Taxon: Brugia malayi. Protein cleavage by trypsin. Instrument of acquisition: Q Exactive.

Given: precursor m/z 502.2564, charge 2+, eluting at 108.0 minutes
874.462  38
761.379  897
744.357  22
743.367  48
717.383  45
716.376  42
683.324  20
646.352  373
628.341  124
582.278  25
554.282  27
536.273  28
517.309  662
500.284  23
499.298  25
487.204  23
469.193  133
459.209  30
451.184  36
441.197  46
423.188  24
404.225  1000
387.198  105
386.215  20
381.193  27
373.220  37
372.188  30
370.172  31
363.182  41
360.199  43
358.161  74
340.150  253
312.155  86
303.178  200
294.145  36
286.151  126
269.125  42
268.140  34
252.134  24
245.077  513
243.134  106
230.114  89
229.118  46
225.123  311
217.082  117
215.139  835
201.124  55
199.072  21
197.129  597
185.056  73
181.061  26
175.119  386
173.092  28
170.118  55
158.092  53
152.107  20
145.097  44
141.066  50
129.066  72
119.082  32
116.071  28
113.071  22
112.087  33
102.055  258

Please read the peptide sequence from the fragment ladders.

The precursor at m/z 502.2564, charge 2+, has a neutral mass of 1002.498 Da.

The y-ion series, read from the C-terminus, with a start of 19.018 (water plus a proton):
y1 175.119: +156.101 = R
y2 303.178: +128.059 = Q
y3 404.225: +101.047 = T
y4 517.309: +113.084 = L/I
y5 646.352: +129.043 = E
y6 761.379: +115.027 = D
y7 874.462: +113.083 = L/I
Going from the last y ion to the whole peptide (MH+): 129.04 = E

The b series is read from the N-terminus and starts from a proton (1.007):
b2 243.134: +242.127 = a gap that may be E + L/I, or K + N (this step gives no order)
b3 358.161: +115.027 = D
b4 487.204: +129.043 = E

Matched peptide: ELDEITQR. Calculated mass: 1002.498 Da. The mass differences alone cannot distinguish L from I.

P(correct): 99%
Labelled peaks: y1 +R 175.12 | y2 +Q 303.18 | y3 +T 404.23 | y4 +I 517.31 | y5 +E 646.35 | y6 +D 761.38 | y6^2 381.19 | y7 +L 874.46 | b2 +EL 243.13 | b3 +D 358.16 | b4 +E 487.20 | y1-NH3 158.09 | y2-NH3 286.15 | y3-H2O 386.22 | y3-NH3 387.20 | y4-H2O 499.30 | y4-NH3 500.28 | y5-H2O 628.34 | y6-H2O 743.37 | y6-NH3 744.36 | y6-H2O^2 372.19 | b2-H2O 225.12 | b3-H2O 340.15 | b4-H2O 469.19 | b5-H2O 582.28 | b6-H2O 683.32 | a1 102.06 | a2 215.14 | a4 459.21 | int(LD-CO) 201.12 | int(DE-CO) 217.08 | int(LD) 229.12 | int(TQ) 230.11 | int(DE) 245.08 | Imm-R-NH3 112.09